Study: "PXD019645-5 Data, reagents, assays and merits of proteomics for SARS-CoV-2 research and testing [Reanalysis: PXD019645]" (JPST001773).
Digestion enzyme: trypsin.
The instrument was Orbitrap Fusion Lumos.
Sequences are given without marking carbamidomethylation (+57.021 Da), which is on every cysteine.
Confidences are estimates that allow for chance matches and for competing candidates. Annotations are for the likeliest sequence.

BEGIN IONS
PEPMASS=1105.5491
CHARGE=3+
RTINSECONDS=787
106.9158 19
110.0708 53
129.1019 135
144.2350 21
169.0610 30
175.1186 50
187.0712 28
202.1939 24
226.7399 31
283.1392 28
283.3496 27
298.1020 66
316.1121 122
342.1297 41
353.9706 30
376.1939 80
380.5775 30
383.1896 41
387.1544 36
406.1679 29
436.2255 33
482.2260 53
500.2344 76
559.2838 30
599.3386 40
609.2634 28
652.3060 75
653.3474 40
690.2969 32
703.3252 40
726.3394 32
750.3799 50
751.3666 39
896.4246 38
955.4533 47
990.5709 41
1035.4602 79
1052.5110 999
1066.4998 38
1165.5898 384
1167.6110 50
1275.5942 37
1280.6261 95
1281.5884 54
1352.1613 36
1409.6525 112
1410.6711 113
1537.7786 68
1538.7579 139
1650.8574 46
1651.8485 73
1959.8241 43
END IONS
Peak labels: 175.1186 = y1, 376.1939 = y3, 652.3060 = y5, 751.3666 = y6, 955.4533 = y8, 1052.5110 = y9, 1165.5898 = y10, 1280.6261 = y11, 1409.6525 = y12, 1537.7786 = y13, 1650.8574 = y14, 187.0712 = b2, 316.1121 = b3, 500.2344 = b5, 750.3799 = b7, 1066.4998 = b10, 169.0610 = b2-H2O, 298.1020 = b3-H2O, 482.2260 = b5-H2O, 383.1896 = int(DLPG), 110.0708 = H immonium, 1651.8485 = y14+i
Rank 1: EGEIAIHNSDGQQATILKEDLPGFVFESNR
Estimated confidence: 99%
Modified residues: none
Error: +1.2 ppm
Matched intensity: 66%
Measured neutral mass: 3313.625 Da